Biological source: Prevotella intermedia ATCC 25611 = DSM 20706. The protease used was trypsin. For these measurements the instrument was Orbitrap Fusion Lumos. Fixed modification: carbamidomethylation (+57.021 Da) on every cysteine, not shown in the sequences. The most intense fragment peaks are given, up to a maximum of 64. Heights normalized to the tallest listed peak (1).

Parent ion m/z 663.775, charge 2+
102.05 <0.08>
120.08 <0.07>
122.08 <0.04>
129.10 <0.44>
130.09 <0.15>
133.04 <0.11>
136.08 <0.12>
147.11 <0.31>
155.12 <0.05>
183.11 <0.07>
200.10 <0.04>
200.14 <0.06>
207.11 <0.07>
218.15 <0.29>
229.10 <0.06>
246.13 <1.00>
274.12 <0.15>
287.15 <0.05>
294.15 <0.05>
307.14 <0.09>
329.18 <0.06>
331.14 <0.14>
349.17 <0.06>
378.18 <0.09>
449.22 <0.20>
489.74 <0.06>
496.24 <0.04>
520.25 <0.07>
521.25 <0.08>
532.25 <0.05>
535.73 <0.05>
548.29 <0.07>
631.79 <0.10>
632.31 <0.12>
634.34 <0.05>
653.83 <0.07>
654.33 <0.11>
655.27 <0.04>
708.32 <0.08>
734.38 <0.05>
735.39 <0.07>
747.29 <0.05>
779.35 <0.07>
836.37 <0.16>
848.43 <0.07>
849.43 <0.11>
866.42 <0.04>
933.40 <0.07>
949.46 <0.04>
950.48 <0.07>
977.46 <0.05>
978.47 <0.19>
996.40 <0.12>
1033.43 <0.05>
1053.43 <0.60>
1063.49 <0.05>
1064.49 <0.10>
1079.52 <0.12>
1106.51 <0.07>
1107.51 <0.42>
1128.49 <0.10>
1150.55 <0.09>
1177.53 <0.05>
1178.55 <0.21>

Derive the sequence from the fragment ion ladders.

The precursor's neutral mass is 1325.535 Da, given m/z 663.775 and charge 2+.

The y series is read from the C-terminus and starts from water plus a proton (19.018):
y1 147.11: +128.09 = K
y2 307.14: +160.03 = C(+57.02)
y3 378.18: +71.04 = A
y4 449.22: +71.04 = A
y5 548.29: +99.07 = V
y6 708.32: +160.03 = C(+57.02)
y7 779.35: +71.03 = A
y8 836.37: +57.02 = G
y9 996.40: +160.03 = C(+57.02)
y10 1053.43: +57.03 = G
From the final y ion to the whole peptide (MH+): 273.11 = a gap (could be C(+57.02) + L/I, or S + W, in either order)

b series, N-terminal end first, starting from the mass of a proton (1.007):
b2 274.12: +273.11 = a gap (could be C(+57.02) + L/I, or S + W, in either order)
b3 331.14: +57.02 = G

Together the steps give (273.11 Da)GCGACVAACK, with each open stretch written as its mass.

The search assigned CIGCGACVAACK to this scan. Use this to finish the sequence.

273.11 Da is C[Carbamidomethyl]I, whose residues add up to 273.115.
Total: 1325.535 Da calculated, 1325.535 Da from the precursor.

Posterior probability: 99%
Matched peaks: y1-H2O+ 129.10, y1-NH3+ 130.09, a1+ 133.04, y1+ 147.11, a2+ 246.13, b2+ 274.12, y2+ 307.14, b3+ 331.14, y3+ 378.18, y4+ 449.22, y5+ 548.29, parent-NH3++ 655.27, y6+ 708.32, y7+ 779.35, y8+ 836.37, y9+ 996.40, y10+ 1053.43